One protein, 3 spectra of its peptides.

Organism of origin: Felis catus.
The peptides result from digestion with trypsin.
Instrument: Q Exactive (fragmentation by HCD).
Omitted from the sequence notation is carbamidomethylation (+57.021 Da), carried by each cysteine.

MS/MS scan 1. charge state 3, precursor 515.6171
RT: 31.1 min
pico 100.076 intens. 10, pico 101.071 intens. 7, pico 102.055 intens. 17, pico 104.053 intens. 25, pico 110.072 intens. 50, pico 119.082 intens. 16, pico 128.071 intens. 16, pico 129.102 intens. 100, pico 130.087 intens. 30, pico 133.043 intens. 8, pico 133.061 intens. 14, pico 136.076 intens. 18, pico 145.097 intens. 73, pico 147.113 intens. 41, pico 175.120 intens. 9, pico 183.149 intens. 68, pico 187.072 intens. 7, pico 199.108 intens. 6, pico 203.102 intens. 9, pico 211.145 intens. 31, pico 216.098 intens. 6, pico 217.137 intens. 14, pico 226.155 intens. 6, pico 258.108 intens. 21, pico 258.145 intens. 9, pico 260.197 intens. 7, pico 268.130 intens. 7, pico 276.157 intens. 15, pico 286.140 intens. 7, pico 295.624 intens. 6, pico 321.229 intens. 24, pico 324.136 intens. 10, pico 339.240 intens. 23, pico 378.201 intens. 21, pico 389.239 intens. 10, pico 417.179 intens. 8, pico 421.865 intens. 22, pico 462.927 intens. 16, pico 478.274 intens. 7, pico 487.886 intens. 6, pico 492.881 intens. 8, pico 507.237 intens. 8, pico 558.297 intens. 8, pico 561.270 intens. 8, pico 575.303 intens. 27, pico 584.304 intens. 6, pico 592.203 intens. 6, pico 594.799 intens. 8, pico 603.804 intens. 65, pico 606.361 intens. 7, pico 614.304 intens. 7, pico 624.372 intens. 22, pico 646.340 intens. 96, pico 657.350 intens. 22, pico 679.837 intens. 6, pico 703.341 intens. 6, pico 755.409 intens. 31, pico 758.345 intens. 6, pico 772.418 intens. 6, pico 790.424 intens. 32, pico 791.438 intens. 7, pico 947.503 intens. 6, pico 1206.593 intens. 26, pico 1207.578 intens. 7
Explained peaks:
  147.113 y1
  276.157 y2
  389.239 y3
  575.303 y5
  646.340 y6
  1206.593 y11
  603.804 y11++
  226.155 b2
  339.240 b3
  624.372 b6
  129.102 y1-H2O
  130.087 y1-NH3
  258.145 y2-H2O
  594.799 y11-H2O++
  321.229 b3-H2O
  606.361 b6-H2O
  258.108 internal AGE
  268.130 internal PST-H2O
  286.140 internal PST
  561.270 internal PSTM[+15.9949]K
  102.055 Imm-E
  104.053 Imm-M
Ranked matches:
- KPIPSTM[+15.9949]KAGELEK (prob. 99%)

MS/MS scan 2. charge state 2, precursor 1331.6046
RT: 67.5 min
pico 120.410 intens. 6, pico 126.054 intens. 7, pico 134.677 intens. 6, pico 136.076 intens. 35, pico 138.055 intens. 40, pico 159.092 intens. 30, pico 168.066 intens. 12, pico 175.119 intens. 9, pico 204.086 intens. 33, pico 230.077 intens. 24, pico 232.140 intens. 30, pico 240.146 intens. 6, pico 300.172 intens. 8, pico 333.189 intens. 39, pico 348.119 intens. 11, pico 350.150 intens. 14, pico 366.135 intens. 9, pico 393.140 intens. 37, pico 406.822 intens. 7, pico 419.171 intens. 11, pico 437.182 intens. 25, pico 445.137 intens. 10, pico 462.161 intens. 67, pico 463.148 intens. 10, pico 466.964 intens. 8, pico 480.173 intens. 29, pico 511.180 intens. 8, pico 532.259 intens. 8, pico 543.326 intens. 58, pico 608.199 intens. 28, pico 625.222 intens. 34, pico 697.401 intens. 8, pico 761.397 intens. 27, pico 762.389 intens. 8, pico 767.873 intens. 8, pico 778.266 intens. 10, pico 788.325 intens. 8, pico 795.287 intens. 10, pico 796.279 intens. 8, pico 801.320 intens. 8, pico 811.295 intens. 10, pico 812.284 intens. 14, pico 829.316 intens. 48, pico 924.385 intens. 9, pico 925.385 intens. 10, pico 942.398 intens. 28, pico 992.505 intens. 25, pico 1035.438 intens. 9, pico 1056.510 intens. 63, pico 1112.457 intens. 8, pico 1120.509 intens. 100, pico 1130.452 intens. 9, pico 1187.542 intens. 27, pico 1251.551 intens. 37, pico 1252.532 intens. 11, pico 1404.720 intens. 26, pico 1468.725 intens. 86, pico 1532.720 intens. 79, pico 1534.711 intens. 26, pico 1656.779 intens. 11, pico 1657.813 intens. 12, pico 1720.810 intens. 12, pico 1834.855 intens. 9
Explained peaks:
  175.119 y1
  232.140 y2
  333.189 y3
  543.326 y5
  761.397 y7
  1120.509 y10
  1251.551 y11
  1532.720 y14
  1720.810 y16
  230.077 b2
  393.140 b3
  480.173 b4
  829.316 b6
  942.398 b7
  697.401 y7-CH4SO
  1056.510 y10-CH4SO
  1468.725 y14-CH4SO
  462.161 b4-H2O
  463.148 b4-NH3
  625.222 b5-H2O
  812.284 b6-NH3
  924.385 b7-H2O
  1112.457 b9-H2O
  801.320 a6
  300.172 internal WL
  350.150 internal YW
  419.171 internal SYW-H2O
  437.182 internal SYW
  136.076 Imm-Y
  159.092 Imm-W
Ranked matches:
- NDYSYWLSTPALMPM[+15.9949]DM[+15.9949]APITGR (prob. 98%)

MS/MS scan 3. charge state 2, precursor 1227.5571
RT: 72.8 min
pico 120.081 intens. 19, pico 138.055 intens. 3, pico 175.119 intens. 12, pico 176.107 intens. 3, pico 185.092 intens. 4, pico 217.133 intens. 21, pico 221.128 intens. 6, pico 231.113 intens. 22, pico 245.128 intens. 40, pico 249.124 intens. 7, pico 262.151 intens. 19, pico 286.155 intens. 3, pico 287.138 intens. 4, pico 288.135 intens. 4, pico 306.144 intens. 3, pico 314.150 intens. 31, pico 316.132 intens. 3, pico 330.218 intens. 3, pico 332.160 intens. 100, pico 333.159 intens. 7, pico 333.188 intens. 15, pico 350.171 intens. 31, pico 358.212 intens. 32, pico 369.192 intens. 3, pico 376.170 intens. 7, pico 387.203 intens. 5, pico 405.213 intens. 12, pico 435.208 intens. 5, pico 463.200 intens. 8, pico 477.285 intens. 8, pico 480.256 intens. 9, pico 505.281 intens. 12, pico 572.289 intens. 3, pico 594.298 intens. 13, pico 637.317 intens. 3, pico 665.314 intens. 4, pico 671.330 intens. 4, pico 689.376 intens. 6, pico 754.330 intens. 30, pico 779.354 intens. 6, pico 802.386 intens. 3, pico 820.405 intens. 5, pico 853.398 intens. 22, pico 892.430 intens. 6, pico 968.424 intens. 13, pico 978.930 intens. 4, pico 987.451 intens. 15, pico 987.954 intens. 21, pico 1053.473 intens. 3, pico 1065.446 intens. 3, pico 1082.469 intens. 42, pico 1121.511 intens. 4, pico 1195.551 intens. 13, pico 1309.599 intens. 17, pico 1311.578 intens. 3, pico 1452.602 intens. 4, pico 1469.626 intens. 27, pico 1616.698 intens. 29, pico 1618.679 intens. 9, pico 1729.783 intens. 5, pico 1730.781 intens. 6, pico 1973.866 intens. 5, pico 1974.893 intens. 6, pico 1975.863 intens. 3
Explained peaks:
  175.119 y1
  262.151 y2
  333.188 y3
  480.256 y4
  594.298 y5
  754.330 y6
  853.398 y7
  968.424 y8
  1082.469 y9
  1195.551 y10
  1309.599 y11
  1469.626 y12
  1616.698 y13
  1729.783 y14
  987.451 y16++
  249.124 b2
  350.171 b3
  1065.446 y9-NH3
  1452.602 y12-NH3
  231.113 b2-H2O
  332.160 b3-H2O
  463.200 b4-H2O
  820.405 b7-H2O
  221.128 a2
  217.133 internal PF-CO
  245.128 internal PF
  288.135 internal FAS-H2O
  306.144 internal FAS
  358.212 internal PFL
  376.170 internal MPF
  505.281 internal PFLF
  665.314 internal PFLFC
  779.354 internal PFLFCN
  120.081 Imm-F
  987.954 y16++ M+1
  1730.781 y14 M+1
Ranked matches:
- FTTMPFLFCNINDVCNFASR (prob. 99%)

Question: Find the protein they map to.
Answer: Collagen IV NC1 domain-containing protein (COL4A3, A0ABI7ZXJ9).